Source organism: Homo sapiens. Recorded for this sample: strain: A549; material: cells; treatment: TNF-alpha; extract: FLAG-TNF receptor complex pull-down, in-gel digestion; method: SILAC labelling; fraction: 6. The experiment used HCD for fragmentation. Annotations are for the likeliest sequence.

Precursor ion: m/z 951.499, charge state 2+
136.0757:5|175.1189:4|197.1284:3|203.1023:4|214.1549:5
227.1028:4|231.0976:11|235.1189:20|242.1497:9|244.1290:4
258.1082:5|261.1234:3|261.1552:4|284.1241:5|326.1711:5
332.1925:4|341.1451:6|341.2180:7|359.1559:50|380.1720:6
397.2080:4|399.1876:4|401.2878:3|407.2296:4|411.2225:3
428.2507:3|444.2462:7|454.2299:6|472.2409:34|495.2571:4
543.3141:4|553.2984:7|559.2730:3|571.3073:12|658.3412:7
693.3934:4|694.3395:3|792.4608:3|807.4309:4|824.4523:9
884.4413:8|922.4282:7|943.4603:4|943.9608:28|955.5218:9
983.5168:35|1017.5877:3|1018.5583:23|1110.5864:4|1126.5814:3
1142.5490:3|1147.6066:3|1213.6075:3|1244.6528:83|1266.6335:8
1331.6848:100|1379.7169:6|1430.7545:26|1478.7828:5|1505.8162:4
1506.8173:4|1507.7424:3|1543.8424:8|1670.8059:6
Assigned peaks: 136.0757: imm Y | 175.1189: y1 | 203.1023: a2 | 214.1549: internal-QL-CO | 227.1028: internal-PE | 231.0976: b2 | 242.1497: internal-QL | 258.1082: internal-EQ | 326.1711: internal-PEV | 341.1451: b3-H2O | 341.2180: internal-QLV | 359.1559: b3 | 401.2878: y3 | 428.2507: internal-QLVS | 444.2462: a4 | 454.2299: b4-H2O | 472.2409: b4 | 543.3141: a5 | 553.2984: b5-H2O | 571.3073: b5 | 658.3412: b6 | 693.3934: y5 | 792.4608: y6 | 884.4413: b8 | 1018.5583: y8 | 1147.6066: y9 | 1244.6528: y10 | 1331.6848: y11 | 1430.7545: y12 | 1543.8424: y13
Assignment: TEQLVSPEPEVYEILR
Conf.: 99%
Elemental formula: C85H136N20O29
Calculated monoisotopic mass: 1900.9782 Da
Share of listed intensity explained: 67%
Taxon: Homo sapiens
Observed mass: 1900.983 Da